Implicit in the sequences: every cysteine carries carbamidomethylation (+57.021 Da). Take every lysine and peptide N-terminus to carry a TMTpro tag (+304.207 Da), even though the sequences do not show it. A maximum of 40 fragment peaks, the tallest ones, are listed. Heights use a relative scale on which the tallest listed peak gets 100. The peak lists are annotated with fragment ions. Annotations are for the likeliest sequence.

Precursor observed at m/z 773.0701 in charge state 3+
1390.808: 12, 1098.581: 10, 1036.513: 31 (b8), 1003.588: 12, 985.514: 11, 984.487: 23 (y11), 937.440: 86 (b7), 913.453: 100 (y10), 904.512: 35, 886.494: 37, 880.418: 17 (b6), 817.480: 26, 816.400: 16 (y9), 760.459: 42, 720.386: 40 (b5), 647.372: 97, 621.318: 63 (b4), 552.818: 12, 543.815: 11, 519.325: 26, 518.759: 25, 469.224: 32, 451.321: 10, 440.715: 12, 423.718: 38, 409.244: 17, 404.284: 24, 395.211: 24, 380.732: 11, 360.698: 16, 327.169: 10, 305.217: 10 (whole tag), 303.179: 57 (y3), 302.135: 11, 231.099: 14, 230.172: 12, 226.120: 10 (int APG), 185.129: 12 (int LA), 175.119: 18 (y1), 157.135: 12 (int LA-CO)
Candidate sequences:
* GSGDVCGVLALAPGANVGDGAR [fairly confident]
Modified residues: only the fixed ones
Calculated monoisotopic mass: 2316.1817 Da
Precursor mass error: +2.9 ppm
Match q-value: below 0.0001
Source protein: Probable N-acetyltransferase 14 (Nat14, Q8BVG8)
Measured neutral mass: 2316.188 Da
Order not shown by the fragments: G1-D4, L9-L11, G14-D19, G20-A21

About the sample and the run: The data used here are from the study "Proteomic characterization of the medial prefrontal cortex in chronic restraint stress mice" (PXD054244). The sample analysed here came from Mus musculus. Conditions of this sample: material: medial prefrontal cortex. Digestion of the proteins employed trypsin. Spectrometer: Orbitrap Fusion Lumos.